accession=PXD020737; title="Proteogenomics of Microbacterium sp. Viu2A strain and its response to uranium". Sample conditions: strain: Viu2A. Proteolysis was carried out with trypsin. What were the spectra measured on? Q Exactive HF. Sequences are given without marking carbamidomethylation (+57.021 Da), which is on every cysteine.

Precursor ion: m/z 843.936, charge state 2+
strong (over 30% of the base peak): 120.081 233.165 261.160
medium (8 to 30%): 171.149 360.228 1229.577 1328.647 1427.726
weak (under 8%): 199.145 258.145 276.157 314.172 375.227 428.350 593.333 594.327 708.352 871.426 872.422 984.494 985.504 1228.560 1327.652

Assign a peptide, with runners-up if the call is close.
* FIVVDELYDAFVEK, probability 0.99

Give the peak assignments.
mz,ion
120.08,imm. F
171.15,int. VV-CO
199.15,int. VV
233.17,a2
258.15,y2-H2O
261.16,b2
276.16,y2
314.17,int. VVD
360.23,b3
375.23,y3
593.33,y5
708.35,y6
871.43,y7
984.49,y8
985.50,y8 M+1
1228.56,y10
1327.65,y11

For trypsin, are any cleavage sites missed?
The peptide contains none.

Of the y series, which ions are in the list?
y2, y3, y5, y6, y7, y8, y10 and y11.

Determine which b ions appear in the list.
b2 and b3.